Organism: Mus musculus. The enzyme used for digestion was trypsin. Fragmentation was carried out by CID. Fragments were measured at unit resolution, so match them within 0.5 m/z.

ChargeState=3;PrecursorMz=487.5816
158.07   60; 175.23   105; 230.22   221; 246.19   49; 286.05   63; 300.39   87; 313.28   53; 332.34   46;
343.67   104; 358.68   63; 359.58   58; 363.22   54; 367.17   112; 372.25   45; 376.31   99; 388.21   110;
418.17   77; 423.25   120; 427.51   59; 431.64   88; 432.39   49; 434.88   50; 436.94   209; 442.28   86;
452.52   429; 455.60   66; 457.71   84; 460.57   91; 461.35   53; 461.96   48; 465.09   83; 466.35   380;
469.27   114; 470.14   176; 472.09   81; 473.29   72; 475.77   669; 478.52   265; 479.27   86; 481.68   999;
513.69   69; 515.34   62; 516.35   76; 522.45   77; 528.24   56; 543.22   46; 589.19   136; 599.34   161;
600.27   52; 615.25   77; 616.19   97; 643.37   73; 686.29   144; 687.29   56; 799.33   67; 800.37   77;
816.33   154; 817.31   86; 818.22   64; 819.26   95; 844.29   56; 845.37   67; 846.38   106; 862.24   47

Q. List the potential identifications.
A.
  (+229.16)-VQAASGENGGDAR 99%

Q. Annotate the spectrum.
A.
481.68  precursor-H2O 3+
436.94  b7 2+
599.34  b4
686.29  b5
589.19  y6
388.21  y8 2+
175.23  y1
431.64  y9 2+
522.45  b9 2+
418.17  y4
158.07  y1-NH3
528.24  b3
687.29  b5 13C
600.27  b4 13C
246.19  y2
862.24  y9
372.25  b6 2+

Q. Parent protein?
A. Oxysterol-binding protein 1 (Osbp, Q3B7Z2), residues 653 to 665.

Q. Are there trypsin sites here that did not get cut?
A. None.